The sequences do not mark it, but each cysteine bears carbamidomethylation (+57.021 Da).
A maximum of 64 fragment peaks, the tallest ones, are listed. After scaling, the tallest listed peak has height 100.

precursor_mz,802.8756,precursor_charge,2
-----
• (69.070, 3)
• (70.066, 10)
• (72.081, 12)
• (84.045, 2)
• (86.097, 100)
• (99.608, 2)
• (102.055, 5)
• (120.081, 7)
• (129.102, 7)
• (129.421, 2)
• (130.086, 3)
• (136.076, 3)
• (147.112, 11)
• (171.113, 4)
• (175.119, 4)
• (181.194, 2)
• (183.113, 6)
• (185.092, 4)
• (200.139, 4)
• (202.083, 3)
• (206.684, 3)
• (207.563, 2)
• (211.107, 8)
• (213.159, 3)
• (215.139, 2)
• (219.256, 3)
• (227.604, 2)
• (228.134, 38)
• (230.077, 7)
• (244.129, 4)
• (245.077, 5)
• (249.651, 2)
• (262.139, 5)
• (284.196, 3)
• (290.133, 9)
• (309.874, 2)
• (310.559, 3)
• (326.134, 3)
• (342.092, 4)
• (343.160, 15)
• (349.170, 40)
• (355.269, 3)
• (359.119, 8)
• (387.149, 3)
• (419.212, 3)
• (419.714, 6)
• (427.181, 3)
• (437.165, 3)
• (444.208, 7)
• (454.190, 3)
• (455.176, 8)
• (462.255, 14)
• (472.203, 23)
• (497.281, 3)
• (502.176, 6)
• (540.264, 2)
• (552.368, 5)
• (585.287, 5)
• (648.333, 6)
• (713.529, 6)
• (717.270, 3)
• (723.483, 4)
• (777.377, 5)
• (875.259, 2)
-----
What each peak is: y1 at 147.112, y2 at 262.139, y3 at 349.170, y4 at 462.255, y5 at 648.333, y6 at 777.377, b2 at 228.134, b3 at 343.160, b4 at 472.203, b5 at 585.287, y1-H2O at 129.102, y1-NH3 at 130.086, y2-H2O at 244.129, b2-NH3 at 211.107, b3-NH3 at 326.134, b4-H2O at 454.190, b4-NH3 at 455.176, a2 at 200.139, a4 at 444.208, int ND-CO at 202.083, int ND at 230.077, int DE at 245.077, int NDE at 359.119, imm(E-H2O) at 84.045, imm(L/I) at 86.097, imm(E) at 102.055
Rank 1: INDEINEEWISDK
Conf.: 99%
Formula: C69H105N17O27
Calculated mass: 1603.7366 Da
Bonds covered: 10 of 12
From protein: NADH-ubiquinone oxidoreductase 78 kDa subunit, mitochondrial (CNAG_03629, J9VFK3)
Position in protein: 280-292
Taxon: Cryptococcus neoformans
Precursor neutral mass: 1603.737 Da

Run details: Source species: Cryptococcus neoformans VNI. Experimental condition: strain: clinical isolate 2807 (VNI); material: cytoplasmic protein extract of yeast cells; medium: minimal medium. For digestion, trypsin was used. Mass spectrometer: Q Exactive HF.